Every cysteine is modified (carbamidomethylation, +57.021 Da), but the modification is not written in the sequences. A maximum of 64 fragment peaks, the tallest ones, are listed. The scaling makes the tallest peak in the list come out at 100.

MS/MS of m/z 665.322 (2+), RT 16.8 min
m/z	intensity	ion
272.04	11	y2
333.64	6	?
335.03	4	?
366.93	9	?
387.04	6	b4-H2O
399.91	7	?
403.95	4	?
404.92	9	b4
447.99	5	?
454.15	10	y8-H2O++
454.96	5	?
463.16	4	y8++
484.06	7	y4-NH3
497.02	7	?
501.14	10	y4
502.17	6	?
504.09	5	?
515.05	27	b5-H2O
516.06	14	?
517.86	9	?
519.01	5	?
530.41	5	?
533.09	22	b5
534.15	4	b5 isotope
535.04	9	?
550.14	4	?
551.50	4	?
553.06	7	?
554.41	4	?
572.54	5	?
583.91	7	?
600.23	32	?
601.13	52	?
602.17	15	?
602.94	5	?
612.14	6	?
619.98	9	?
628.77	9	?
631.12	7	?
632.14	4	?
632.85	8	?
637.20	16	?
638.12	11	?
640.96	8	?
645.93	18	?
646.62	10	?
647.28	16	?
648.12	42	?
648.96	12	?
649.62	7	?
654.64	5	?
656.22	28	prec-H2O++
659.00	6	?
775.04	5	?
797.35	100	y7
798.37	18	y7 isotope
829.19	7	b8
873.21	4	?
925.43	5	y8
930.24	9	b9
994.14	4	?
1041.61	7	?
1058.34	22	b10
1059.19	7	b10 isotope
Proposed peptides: {"STDTQPAQTQPR": "probable"}
Calculated mass: 1328.6321 Da | Bonds covered: 5 of 11 | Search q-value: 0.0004 | Neutral mass: 1328.629 Da

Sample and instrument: Proteolysis was carried out with trypsin. The experiment used CID for fragmentation. The fragment scans are low resolution (about ±0.5 m/z).